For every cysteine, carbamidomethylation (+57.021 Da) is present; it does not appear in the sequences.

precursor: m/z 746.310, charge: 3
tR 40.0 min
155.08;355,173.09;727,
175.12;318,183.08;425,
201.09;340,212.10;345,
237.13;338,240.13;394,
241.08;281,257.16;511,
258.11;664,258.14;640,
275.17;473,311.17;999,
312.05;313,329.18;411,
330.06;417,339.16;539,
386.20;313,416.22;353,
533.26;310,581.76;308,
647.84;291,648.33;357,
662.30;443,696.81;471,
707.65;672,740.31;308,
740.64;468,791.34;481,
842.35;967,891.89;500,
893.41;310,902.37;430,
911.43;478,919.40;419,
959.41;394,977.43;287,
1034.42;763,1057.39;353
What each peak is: 275.17 y2 | 533.26 y4 | 662.30 y5 | 791.34 y6 | 919.40 y7 | 1034.42 y8 | 581.76 y9(2+) | 201.09 b2 | 258.11 b3 | 257.16 y2-H2O | 258.14 y2-NH3 | 386.20 y3-H2O | 902.37 y7-NH3 | 842.35 y14-H3PO4(2+) | 891.89 y15-H3PO4(2+) | 183.08 b2-H2O | 339.16 b4-H2O | 977.43 b10-H3PO4 | 1057.39 b10-H2O | 173.09 a2 | 740.31 parent-H2O(3+) | 740.64 parent-NH3(3+) | 237.13 internal-VH | 311.17 internal-AEK-H2O | 329.18 internal-AEK
Ranking: {"EAGVVHS[Phospho]DAEKDQEEEEQK": "99%"}
PTMs: phosphorylation on S7; Formula: C87H138N25O42P; Theoretical neutral mass: 2235.9169 Da; Share of listed intensity explained: 68%; Backbone bonds with an ion: 9 of 18; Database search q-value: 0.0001; Protein match: Pinin (Pnn, D3ZAY8); Protein positions: 340-358; Organism: Rattus norvegicus; Measured neutral mass: 2235.908 Da

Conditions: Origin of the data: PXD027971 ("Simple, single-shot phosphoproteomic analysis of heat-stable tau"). The study's record names Macaca mulatta and Rattus norvegicus. Protease: trypsin. Acquisition instrument: Q Exactive.